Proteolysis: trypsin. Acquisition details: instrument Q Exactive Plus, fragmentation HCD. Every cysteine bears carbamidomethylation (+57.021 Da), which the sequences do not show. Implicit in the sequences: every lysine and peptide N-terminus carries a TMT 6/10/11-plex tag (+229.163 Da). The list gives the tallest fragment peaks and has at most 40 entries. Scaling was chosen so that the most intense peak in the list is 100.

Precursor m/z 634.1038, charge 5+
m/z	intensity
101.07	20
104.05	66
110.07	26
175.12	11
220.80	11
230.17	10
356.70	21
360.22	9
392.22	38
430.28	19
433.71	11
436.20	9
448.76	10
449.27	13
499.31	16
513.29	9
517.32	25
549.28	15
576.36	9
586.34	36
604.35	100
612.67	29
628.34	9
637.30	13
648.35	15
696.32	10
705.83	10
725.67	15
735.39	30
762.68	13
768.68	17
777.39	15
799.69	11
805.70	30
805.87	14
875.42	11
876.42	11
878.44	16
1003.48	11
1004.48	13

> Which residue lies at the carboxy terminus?
R, that is, arginine.

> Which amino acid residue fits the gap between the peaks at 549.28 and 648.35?
Difference 99.07, in line with valine (V) (residue mass 99.07).

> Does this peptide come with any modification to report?
No.

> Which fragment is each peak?
y1 +R 175.12 | y3 +CT 436.20 | y4 +I 549.28 | y5 +V 648.35 | y6 +E 777.39 | y7 +T 878.44 | y11++ 637.30 | y12++ +H 705.83 | y14++ +AE 805.87 | y19+++ 725.67 | y20+++ +E 768.68 | b2 +TV 430.28 | b3 +S 517.32 | b4 +S 604.35 | b5 +M 735.39 | b3-H2O 499.31 | b4-H2O 586.34 | a4 576.36 | immonium Q 101.07 | immonium M 104.05 | immonium H 110.07 | tag ion 230.17

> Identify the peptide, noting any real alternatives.
TVSSMQEAQDHIAEHGSNHTEVICTR
Conf.: 0.99